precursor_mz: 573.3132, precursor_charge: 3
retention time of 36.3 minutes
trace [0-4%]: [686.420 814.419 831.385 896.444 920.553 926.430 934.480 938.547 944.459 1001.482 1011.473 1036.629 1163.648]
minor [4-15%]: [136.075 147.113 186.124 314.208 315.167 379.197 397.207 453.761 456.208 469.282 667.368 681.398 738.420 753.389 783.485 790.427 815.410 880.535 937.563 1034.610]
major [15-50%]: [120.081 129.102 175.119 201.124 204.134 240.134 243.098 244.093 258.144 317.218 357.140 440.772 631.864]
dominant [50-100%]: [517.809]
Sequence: (+42.01)-AENVVEPGPPSAKRPK 99%
Mods: acetylation on the N-terminus
Calculated mass: 1716.9159 Da
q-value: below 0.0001
Protein match: Histone acetyltransferase p300 (Ep300, B2RWS6)
Residues: 2-17
Order taken from the database: A1-E2, P10-P15
Peak labels:
m/z 129.102: y1-H2O
m/z 147.113: y1
m/z 243.098: b2
m/z 244.093: internal EN
m/z 357.140: b3
m/z 440.772: y8 2+
m/z 456.208: b4
m/z 469.282: y9 2+
m/z 517.809: y10 2+
m/z 631.864: y12 2+
m/z 681.398: y13 2+
m/z 738.420: y14 2+
m/z 783.485: y7
m/z 880.535: y8
m/z 937.563: y9
m/z 1034.610: y10
m/z 1163.648: y11

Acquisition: Organism(s): Mus musculus. Sample conditions: material: nuclear extract; extract: GFP-trap immunoprecipitate. The digestion used trypsin. Precursors were fragmented using HCD; instrument: Q Exactive HF-X.